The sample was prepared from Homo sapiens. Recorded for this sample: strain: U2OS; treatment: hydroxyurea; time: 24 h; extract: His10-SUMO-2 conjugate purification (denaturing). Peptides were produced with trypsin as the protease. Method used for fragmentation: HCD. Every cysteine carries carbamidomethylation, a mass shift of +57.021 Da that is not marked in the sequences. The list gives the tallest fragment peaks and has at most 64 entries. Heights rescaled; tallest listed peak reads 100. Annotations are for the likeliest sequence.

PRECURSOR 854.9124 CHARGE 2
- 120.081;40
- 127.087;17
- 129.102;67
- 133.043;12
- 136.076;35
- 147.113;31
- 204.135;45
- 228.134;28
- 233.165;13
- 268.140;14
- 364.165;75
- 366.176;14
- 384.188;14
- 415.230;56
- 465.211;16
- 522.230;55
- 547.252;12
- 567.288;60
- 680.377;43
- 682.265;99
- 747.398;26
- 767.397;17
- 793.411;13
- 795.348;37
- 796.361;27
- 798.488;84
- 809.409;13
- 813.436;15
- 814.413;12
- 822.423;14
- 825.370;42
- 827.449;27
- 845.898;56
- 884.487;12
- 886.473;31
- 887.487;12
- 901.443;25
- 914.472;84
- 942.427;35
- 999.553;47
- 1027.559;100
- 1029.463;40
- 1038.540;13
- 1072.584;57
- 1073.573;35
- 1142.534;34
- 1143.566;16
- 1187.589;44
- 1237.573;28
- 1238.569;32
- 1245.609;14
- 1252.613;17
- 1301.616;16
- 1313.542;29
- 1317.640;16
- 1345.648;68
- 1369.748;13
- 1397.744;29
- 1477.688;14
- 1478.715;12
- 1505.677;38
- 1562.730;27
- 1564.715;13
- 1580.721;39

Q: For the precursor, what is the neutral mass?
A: The expression (m/z − 1.00728) × 2 evaluates to 1707.810 Da.

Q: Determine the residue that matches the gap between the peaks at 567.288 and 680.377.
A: The separation is 113.089, consistent with leucine or isoleucine (L/I) at residue mass 113.084.

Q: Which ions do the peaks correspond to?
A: imm(F) = 120.081, y1-H2O = 129.102, imm(C(cam)) = 133.043, y1 = 147.113, y2 = 204.135, b2 = 268.140, y3 = 364.165, y4 = 465.211, y5 = 522.230, b5 = 567.288, b6 = 680.377, y6 = 682.265, b7 = 767.397, y7 = 795.348, prec-H2O++ = 845.898, a8 = 886.473, b8 = 914.472, y8 = 942.427, b9 = 1027.559, y9 = 1029.463, y10 = 1142.534, b10 = 1187.589, b12 = 1345.648, a13 = 1477.688, b13 = 1505.677, b14 = 1562.730

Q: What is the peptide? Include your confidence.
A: [Gln->pyro-Glu]-QRAVELSFICGTCGK
Est. probability: 0.99

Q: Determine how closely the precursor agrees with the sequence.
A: The m/z calculates to 854.9109, so the error is +1.7 ppm.